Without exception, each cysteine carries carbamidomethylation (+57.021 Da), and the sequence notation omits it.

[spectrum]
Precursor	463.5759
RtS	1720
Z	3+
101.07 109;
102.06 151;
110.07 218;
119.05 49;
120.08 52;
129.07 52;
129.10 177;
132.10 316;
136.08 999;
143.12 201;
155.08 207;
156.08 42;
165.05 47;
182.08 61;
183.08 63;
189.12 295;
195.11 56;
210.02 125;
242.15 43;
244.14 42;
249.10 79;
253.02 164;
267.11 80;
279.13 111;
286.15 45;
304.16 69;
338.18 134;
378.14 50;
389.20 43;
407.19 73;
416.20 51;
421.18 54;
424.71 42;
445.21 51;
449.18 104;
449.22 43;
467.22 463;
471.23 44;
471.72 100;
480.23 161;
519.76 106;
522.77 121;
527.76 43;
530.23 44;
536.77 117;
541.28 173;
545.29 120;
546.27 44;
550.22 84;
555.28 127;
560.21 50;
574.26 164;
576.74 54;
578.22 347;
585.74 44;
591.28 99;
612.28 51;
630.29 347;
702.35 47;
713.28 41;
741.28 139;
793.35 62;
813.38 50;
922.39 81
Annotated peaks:
- 101.07: Imm-Q
- 102.06: Imm-E
- 132.10: y(1)
- 189.12: y(2)
- 244.14: b(2)
- 407.19: b(7)-H2O(2+)
- 416.20: b(7)(2+)
- 445.21: b(4)
- 471.23: b(8)-H2O(2+)
- 471.72: b(8)-NH3(2+)
- 480.23: b(8)(2+)
- 527.76: b(9)-H2O(2+)
- 536.77: b(9)(2+)
- 574.26: b(5)
- 702.35: b(6)
- 813.38: b(7)-H2O
Sequences that fit:
  SRSNEKEQLQGL (prob. 0.99)
Calculated mass: 1387.7056 Da; Precursor mass error: +0.2 ppm; Bond coverage: 9 of 11; Observed mass: 1387.706 Da

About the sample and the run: The sample was taken from Homo sapiens. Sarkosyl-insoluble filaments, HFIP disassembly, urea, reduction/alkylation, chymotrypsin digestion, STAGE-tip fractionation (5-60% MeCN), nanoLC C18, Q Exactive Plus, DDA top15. The sample: material: prefrontal cortex, sarkosyl-insoluble filament extract; clinical group: FTLD-TDP type C; extract: sarkosyl-insoluble, chymotrypsin digest; fraction: 1. Digestion protease: chymotrypsin. For these measurements the instrument was Q Exactive Plus and fragmentation was done by HCD.